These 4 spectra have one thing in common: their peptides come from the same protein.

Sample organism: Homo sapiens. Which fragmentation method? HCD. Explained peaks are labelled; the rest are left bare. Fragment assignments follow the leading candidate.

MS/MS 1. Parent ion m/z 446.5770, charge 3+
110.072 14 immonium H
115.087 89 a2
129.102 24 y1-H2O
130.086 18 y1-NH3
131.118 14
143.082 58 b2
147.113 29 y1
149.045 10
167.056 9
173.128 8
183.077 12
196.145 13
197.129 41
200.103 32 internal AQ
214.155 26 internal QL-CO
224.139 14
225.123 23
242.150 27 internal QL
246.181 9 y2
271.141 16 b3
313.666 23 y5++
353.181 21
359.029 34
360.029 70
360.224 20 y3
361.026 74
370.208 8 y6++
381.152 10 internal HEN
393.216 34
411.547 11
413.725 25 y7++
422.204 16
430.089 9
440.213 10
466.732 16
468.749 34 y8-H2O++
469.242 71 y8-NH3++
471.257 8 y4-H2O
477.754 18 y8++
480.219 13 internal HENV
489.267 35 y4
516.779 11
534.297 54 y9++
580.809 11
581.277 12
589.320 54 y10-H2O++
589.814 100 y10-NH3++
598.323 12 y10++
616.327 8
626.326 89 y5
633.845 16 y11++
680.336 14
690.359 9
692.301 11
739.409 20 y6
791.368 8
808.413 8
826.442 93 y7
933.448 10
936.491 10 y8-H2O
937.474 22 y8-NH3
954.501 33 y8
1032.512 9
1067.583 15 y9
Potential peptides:
- AAQLQSIHENVK (99%)

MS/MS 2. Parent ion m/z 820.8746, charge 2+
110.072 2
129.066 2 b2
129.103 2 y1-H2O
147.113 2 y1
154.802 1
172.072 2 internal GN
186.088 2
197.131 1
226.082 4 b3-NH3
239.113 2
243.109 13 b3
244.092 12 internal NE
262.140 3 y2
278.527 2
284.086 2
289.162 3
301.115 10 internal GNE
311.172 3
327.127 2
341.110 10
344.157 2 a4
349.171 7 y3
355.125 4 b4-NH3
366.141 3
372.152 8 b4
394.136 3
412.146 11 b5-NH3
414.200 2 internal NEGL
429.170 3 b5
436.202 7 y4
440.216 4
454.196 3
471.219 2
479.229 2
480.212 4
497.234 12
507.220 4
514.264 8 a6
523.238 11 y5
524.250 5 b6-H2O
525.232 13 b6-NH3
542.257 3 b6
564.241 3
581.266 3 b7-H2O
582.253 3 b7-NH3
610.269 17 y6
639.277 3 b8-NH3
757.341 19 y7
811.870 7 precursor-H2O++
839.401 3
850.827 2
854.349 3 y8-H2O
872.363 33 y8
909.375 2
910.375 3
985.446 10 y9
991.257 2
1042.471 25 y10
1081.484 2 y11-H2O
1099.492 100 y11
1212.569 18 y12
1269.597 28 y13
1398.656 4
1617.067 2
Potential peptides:
- AGNEGLGGIDFSSSSDK (99%)

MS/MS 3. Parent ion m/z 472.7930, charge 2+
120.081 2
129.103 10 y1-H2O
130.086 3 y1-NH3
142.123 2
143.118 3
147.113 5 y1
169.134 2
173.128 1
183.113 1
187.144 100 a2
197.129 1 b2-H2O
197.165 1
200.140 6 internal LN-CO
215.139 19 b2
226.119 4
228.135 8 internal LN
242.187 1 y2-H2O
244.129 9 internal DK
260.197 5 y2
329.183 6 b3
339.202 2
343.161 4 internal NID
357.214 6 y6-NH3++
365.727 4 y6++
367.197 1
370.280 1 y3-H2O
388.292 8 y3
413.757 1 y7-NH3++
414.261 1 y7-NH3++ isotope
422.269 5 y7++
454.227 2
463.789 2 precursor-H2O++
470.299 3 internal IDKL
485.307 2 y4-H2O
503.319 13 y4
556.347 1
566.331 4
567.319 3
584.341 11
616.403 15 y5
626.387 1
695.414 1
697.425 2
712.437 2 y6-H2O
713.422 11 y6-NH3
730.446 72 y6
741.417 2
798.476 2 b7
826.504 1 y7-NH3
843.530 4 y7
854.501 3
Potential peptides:
- TLNIDKLK (99%)

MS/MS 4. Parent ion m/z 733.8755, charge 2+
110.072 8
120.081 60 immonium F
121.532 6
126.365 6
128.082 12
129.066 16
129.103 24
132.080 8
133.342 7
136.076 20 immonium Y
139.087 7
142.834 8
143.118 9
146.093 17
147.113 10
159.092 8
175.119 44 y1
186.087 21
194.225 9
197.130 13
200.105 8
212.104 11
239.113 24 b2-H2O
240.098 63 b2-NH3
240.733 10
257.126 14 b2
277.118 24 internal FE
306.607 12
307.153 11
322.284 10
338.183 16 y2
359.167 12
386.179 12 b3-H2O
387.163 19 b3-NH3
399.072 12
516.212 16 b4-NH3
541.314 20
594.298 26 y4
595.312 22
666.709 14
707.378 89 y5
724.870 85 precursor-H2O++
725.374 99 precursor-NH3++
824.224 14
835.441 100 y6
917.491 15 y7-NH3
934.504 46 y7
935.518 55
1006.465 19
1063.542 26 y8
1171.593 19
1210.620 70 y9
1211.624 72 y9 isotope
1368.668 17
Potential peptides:
- QQFEVQLQQYR (99%)

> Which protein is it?
Nucleoporin p58/p45 (NUP58, Q9BVL2).

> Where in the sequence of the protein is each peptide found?
AGNEGLGGIDFSSSSDK (211-227), TLNIDKLK (305-312), QQFEVQLQQYR (351-361), AAQLQSIHENVK (400-411).

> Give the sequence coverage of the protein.
8% of the protein: 48 of 599 residues.